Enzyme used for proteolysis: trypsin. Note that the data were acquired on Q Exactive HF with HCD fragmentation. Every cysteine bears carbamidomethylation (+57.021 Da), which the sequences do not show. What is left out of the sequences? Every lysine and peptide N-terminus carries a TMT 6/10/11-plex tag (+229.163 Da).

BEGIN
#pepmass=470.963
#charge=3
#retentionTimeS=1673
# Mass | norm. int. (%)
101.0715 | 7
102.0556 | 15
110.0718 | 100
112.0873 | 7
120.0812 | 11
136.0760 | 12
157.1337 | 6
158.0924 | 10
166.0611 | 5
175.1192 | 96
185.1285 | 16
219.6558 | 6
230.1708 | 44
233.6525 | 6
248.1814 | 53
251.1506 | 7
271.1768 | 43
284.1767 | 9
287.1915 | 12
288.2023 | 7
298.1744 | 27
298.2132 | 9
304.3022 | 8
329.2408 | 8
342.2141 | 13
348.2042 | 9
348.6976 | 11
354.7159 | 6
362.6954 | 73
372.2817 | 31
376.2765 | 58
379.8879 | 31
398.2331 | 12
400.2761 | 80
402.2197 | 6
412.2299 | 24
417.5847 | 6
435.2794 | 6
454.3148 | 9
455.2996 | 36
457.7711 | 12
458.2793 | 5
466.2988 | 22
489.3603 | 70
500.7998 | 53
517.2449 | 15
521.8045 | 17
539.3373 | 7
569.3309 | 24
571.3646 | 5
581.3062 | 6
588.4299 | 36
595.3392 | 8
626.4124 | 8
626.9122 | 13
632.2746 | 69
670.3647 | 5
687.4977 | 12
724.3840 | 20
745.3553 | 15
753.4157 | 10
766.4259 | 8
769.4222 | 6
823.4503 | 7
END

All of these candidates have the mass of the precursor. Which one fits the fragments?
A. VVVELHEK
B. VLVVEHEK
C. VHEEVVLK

C: VHEEVVLK. The matched b and y ions number 2 for A, 2 for B and 13 for C.

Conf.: high
Assigned peaks: immonium H = 110.0718; b4++ = 362.6954; y2 = 489.3603; y1 = 376.2765; intact tag = 230.1708; y3 = 588.4299; b3++ = 298.1744; b5++ = 412.2299; b2 = 466.2988; b4 = 724.3840; immonium E = 102.0556; y4 = 687.4977; b3 = 595.3392; b1 = 329.2408; b5 = 823.4503; b2++ = 233.6525